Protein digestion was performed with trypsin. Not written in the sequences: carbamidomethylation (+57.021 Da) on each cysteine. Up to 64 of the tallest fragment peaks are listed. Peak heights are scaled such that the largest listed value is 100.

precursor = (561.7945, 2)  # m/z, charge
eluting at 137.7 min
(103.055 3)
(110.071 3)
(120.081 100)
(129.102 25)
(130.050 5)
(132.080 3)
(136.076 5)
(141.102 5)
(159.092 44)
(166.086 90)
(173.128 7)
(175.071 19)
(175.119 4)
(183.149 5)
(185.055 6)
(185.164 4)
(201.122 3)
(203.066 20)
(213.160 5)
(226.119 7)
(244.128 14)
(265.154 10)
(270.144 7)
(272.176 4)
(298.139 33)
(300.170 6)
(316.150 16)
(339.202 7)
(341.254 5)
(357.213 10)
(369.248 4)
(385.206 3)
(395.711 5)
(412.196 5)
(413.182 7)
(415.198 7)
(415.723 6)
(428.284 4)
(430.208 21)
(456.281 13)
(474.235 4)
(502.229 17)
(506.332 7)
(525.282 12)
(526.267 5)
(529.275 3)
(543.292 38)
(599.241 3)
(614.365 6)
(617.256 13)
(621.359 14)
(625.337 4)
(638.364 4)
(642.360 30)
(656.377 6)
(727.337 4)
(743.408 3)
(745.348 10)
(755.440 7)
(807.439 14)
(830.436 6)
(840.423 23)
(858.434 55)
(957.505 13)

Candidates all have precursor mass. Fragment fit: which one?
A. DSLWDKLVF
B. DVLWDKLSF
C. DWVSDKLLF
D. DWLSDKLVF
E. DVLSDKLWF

A fits best. The number of matched b and y ions is 12 for A, 2 for B, 2 for C, 10 for D and 2 for E.

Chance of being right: 0.99
Matched peaks: 120.081 is immonium F; 159.092 is immonium W; 166.086 is y1; 173.128 is internal-SL-CO; 175.071 is a2; 185.055 is b2-H2O; 185.164 is internal-LV-CO; 201.122 is internal-SL; 203.066 is b2; 213.160 is internal-LV; 244.128 is internal-DK; 265.154 is y2; 272.176 is internal-LW-CO; 298.139 is b3-H2O; 300.170 is internal-LW; 316.150 is b3; 341.254 is internal-KLV; 357.213 is internal-DKL; 395.711 is y6-NH3 2+; 415.198 is internal-LWD; 430.208 is internal-WDK; 456.281 is internal-DKLV; 474.235 is a4; 502.229 is b4; 506.332 is y4; 543.292 is internal-LWDK; 599.241 is b5-H2O; 617.256 is b5; 621.359 is y5; 727.337 is b6-H2O; 745.348 is b6; 807.439 is y6; 830.436 is a7; 840.423 is b7-H2O; 858.434 is b7; 957.505 is b8